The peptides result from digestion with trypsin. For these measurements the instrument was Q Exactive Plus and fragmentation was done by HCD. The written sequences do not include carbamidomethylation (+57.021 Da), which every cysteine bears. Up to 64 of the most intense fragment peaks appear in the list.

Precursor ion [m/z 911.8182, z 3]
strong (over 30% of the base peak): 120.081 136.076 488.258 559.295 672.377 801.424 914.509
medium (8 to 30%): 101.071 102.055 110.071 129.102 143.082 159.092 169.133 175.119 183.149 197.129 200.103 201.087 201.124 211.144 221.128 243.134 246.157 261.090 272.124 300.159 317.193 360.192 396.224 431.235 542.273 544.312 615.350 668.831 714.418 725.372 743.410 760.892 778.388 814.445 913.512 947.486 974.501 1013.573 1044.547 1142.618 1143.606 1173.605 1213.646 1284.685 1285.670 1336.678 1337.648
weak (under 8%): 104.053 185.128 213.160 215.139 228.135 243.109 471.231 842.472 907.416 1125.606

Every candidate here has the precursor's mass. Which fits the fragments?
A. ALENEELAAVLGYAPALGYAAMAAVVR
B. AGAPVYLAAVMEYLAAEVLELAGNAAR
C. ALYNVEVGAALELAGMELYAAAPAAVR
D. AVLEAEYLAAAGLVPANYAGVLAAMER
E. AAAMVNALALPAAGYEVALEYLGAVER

AGAPVYLAAVMEYLAAEVLELAGNAAR, option B.

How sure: almost certain
Marked peaks:
mz,ion
488.258,y(5)+
559.295,b(6)+
136.076,Y immonium
914.509,y(9)+
801.424,y(8)+
672.377,b(7)+
175.119,y(1)+
1013.573,y(10)+
1142.618,y(11)+
1173.605,b(12)+
913.512,b(10)+
431.235,y(4)+
201.087,int. AE
743.410,b(8)+
246.157,y(2)+
1284.685,y(13)+
396.224,b(5)+
1336.678,b(13)+
197.129,int. PV
243.134,int. LE
814.445,b(9)+
1213.646,y(12)+
615.350,int. PVYLAA
200.103,b(3)+
317.193,y(3)+
272.124,int. AAE
102.055,E immonium
544.312,int. PVYLA
169.133,int. PV-CO
360.192,int. PVY
143.082,int. AA
261.090,int. ME
542.273,y(6)-NH3+
101.071,a(2)+
1044.547,b(11)+
104.053,M immonium
213.160,int. VL
471.231,y(5)-NH3+
215.139,int. LE-CO
243.109,int. AGN
185.128,int. LA